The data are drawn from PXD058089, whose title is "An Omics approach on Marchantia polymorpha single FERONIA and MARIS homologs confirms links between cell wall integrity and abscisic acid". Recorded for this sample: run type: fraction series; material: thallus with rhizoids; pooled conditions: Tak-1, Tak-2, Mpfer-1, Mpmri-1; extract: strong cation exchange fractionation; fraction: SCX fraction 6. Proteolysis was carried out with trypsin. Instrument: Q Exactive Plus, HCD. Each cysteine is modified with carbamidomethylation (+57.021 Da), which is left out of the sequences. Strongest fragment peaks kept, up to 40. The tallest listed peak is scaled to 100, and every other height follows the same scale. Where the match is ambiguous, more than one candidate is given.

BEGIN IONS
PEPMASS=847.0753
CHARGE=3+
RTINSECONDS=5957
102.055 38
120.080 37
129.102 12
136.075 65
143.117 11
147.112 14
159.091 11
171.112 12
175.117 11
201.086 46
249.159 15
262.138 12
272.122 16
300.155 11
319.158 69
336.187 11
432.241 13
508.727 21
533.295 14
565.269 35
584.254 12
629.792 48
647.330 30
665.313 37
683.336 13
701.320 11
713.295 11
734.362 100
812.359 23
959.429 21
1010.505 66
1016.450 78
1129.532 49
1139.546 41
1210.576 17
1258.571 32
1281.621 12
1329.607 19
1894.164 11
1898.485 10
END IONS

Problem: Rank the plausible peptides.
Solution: VPDLEEEFGIEAAEYLSNTIGDK (confidence 95%); alternatively PVDLEEEFGIEAAEYLSNTIGDK (confidence 5%)
The order of two neighbouring residues is in doubt.

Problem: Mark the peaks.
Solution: 102.06 (immonium E) | 120.08 (immonium F) | 129.10 (y1-H2O) | 136.08 (immonium Y) | 143.12 (int. GI-CO) | 147.11 (y1) | 171.11 (int. GI) | 201.09 (int. EA) | 262.14 (y2) | 272.12 (int. EAA) | 300.16 (int. GIE) | 319.16 (y3) | 432.24 (y4) | 584.25 (int. PDLEE) | 647.33 (y6) | 665.31 (b6-H2O) | 713.30 (int. PDLEEE) | 734.36 (y7) | 812.36 (b7) | 959.43 (b8) | 1010.51 (y9) | 1016.45 (b9) | 1129.53 (b10) | 1139.55 (y10) | 1210.58 (y11) | 1258.57 (b11) | 1281.62 (y12) | 1329.61 (b12)